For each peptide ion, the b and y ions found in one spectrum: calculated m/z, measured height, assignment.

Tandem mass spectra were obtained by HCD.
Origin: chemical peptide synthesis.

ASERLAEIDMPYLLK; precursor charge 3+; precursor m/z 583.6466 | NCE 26
147.113(6) y1;159.076(7) b2;260.197(6) y2;279.156(1) b5^2+;314.674(5) b6^2+
317.202(23) y5^2+;373.281(4) y3;379.196(22) b7^2+;382.722(8) y6^2+;435.738(7) b8^2+
444.220(3) b4;493.251(23) b9^2+;496.778(7) y8^2+;536.344(5) y4;557.304(7) b5
558.771(2) b10^2+;628.341(22) b6;633.397(94) y5;688.829(13) b12^2+;731.410(2) y12^2+
757.384(100) b7;764.438(35) y6;795.932(12) y13^2+;839.448(10) y14^2+;870.468(11) b8
879.464(70) y7;985.495(38) b9;992.549(11) y8;1116.535(7) b10;1121.591(4) y9

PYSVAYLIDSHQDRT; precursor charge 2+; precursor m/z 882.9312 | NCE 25
261.123(43) b2;276.167(29) y2;348.155(57) b3;391.194(14) y3;447.224(29) b4
518.261(43) b5;519.252(29) y4;656.311(14) y5;681.324(57) b6;743.343(71) y6
752.873(71) y13^2+;794.408(43) b7;823.402(29) b14^2+;834.405(29) y14^2+;858.370(100) y7
907.492(14) b8;971.454(100) y8;1022.519(14) b9;1084.538(86) y9;1247.601(100) y10
1318.639(86) y11;1504.739(29) y13

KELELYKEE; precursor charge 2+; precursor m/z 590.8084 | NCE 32
148.060(20) y1;258.145(38) b2;277.103(15) y2;371.229(25) b3;405.198(78) y3
500.271(30) b4;517.282(47) b8^2+;568.261(50) y4;613.356(28) b5;681.345(30) y5
776.419(100) b6;810.388(33) y6;904.514(28) b7;923.472(55) y7;1052.515(60) y8

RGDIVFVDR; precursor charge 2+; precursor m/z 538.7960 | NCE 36
175.119(100) y1;214.130(3) b2;290.146(4) y2;329.157(43) b3;389.214(4) y3
442.241(10) b4;536.283(12) y4;541.309(29) b5;635.351(11) y5;688.378(28) b6
748.435(29) y6;787.446(9) b7;863.462(6) y7;902.473(39) b8;920.484(22) y8

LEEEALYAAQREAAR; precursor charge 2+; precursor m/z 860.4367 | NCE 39
175.119(91) y1;243.134(100) b2;246.156(8) y2;317.193(29) y3;372.177(30) b3
401.220(3) y7^2+;436.738(4) y8^2+;446.236(19) y4;501.219(13) b4;518.270(5) y9^2+
572.256(11) b5;574.812(3) y10^2+;602.337(2) y5;610.331(13) y11^2+;674.852(8) y12^2+
702.344(4) b12^2+;730.395(2) y6;739.373(6) y13^2+;801.433(4) y7;803.895(2) y14^2+
872.470(6) y8;919.441(2) b8;1035.533(6) y9;1148.617(3) y10;1219.654(3) y11
1403.680(2) b12